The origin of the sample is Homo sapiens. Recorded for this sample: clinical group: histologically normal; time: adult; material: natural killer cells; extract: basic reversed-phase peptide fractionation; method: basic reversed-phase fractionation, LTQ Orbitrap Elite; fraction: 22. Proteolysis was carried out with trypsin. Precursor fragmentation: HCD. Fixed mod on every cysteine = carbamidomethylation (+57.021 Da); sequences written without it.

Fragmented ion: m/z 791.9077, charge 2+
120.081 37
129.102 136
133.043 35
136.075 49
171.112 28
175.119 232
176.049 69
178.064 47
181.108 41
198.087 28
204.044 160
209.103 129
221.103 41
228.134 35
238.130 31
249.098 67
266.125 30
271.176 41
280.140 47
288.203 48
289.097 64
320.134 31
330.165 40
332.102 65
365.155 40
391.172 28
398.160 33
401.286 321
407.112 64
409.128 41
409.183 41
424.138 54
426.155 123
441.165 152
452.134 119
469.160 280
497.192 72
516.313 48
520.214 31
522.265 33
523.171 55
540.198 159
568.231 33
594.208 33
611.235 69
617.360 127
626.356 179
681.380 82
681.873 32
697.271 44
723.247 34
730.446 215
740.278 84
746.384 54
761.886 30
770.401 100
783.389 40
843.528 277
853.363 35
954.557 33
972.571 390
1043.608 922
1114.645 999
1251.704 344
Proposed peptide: [Carbamyl]-CQHAAEIITDLLR, 0.99
Modifications: carbamylation on the N-terminus
Chemical formula: C66H111N21O22S
Fragment annotation:
120.081 37 n/a
129.102 136 n/a
133.043 35 imm(C(cam))
136.075 49 n/a
171.112 28 n/a
175.119 232 y_1+
176.049 69 a_1+
178.064 47 n/a
181.108 41 int HA-CO
198.087 28 n/a
204.044 160 b_1+
209.103 129 int HA
221.103 41 n/a
228.134 35 n/a
238.130 31 int QH-CO
249.098 67 n/a
266.125 30 int QH
271.176 41 y_2-NH3+
280.140 47 int HAA
288.203 48 y_2+
289.097 64 n/a
320.134 31 n/a
330.165 40 int ITD
332.102 65 b_2+
365.155 40 n/a
391.172 28 n/a
398.160 33 n/a
401.286 321 y_3+
407.112 64 n/a
409.128 41 n/a
409.183 41 int HAAE
424.138 54 n/a
426.155 123 n/a
441.165 152 a_3+
452.134 119 b_3-NH3+
469.160 280 b_3+
497.192 72 n/a
516.313 48 y_4+
520.214 31 n/a
522.265 33 n/a
523.171 55 b_4-NH3+
540.198 159 b_4+
568.231 33 n/a
594.208 33 b_5-NH3+
611.235 69 b_5+
617.360 127 y_5+
626.356 179 y_11++
681.380 82 y_12-H2O++
681.873 32 y_12-NH3++
697.271 44 n/a
723.247 34 b_6-NH3+
730.446 215 y_6+
740.278 84 b_6+
746.384 54 n/a
761.886 30 n/a
770.401 100 n/a
783.389 40 parent-NH3++
843.528 277 y_7+
853.363 35 b_7+
954.557 33 y_8-H2O+
972.571 390 y_8+
1043.608 922 y_9+
1114.645 999 y_10+
1251.704 344 y_11+